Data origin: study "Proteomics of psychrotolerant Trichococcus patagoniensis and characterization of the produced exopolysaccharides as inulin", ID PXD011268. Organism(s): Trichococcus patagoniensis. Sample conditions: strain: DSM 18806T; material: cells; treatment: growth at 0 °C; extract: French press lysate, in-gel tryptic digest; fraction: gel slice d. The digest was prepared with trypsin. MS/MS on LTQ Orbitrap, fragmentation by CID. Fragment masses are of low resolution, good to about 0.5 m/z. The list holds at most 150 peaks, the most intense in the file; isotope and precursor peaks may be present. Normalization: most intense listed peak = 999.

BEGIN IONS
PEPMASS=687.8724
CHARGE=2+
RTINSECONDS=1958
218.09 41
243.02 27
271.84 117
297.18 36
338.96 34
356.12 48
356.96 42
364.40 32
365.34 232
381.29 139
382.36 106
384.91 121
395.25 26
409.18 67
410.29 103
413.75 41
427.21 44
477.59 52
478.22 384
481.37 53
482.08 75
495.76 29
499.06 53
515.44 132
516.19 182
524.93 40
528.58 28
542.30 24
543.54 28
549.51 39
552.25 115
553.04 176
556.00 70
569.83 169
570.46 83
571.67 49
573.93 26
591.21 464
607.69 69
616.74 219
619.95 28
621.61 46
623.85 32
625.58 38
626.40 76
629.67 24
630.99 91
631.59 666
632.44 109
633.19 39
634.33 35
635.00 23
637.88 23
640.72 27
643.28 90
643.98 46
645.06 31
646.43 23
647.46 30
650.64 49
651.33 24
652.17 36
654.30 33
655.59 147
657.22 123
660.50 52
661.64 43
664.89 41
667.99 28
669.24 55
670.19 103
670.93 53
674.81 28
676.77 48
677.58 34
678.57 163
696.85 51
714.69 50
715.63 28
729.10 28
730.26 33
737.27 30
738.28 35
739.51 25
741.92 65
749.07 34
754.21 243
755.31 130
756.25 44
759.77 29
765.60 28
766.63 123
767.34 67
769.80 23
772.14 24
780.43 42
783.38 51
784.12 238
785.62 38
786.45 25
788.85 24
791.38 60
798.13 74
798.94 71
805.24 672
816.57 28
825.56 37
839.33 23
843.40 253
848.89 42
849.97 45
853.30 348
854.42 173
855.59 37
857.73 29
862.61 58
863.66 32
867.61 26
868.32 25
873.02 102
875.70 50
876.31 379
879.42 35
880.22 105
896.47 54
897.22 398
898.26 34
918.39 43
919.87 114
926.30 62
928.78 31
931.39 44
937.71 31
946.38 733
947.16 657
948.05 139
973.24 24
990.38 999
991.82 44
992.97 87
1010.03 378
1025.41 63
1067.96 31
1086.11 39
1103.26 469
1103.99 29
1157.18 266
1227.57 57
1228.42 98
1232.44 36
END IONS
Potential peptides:
#1 AAEINADVILM[Oxidation]AK (confidence 99%)
Modified residues: oxidation on M11 | Molecular formula: C59H103N15O20S | Explained intensity: 37% | Backbone bonds with an ion: 9 of 12 | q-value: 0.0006 | Organism: Trichococcus patagoniensis | Measured neutral mass: 1373.730 Da
What each peak is: 990.38: y9, 805.24: y7, 1103.26: y10, 591.21: y5, 897.22: b9, 478.22: y4, 876.31: y8, 1157.18: b11, 784.12: b8, 616.74: y11 2+, 553.04: b6-NH3, 678.57: prec-H2O 2+, 384.91: b4, 271.84: b3, 552.25: y10 2+ or b6-H2O, 880.22: b9-NH3, 1228.42: b12, 643.28: y12-H2O 2+, 482.08: b5-NH3, 499.06: b5, 218.09: y2, 1232.44: y11, 898.26: b9 iso1